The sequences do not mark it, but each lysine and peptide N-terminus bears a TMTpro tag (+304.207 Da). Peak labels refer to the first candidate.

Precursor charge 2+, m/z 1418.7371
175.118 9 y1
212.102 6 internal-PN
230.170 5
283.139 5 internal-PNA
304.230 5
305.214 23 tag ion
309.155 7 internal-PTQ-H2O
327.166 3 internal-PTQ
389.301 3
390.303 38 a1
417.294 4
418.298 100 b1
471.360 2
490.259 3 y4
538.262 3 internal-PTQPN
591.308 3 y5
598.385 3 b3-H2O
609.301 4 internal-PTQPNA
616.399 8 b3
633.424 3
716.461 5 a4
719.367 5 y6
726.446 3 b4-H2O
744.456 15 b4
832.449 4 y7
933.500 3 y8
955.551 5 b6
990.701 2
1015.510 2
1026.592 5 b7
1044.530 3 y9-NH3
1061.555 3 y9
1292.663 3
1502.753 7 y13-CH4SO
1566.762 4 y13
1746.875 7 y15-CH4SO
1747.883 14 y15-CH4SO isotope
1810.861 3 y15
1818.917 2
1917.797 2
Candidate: IPTQPNAPFPNFM[Oxidation]QTIQTTVDR [99%]
Modifications: oxidation on M13
Elemental formula: C120[13C]7H199N31[15N]2O38S
Monoisotopic mass: 2835.4550 Da
Mass error: +1.6 ppm
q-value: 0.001
Order taken from the database: P2-T3, P5-N6, P8-F9, P10-M13, T19-D21

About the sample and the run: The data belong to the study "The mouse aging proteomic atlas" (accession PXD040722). Sample organism: Mus musculus. Sample details: strain: C57BL/6J; genotype: wild type; mixed in run: ages 6, 15, 24 and 30 months. Peptides were produced with trypsin as the protease. The instrument in this experiment was Orbitrap Fusion Lumos.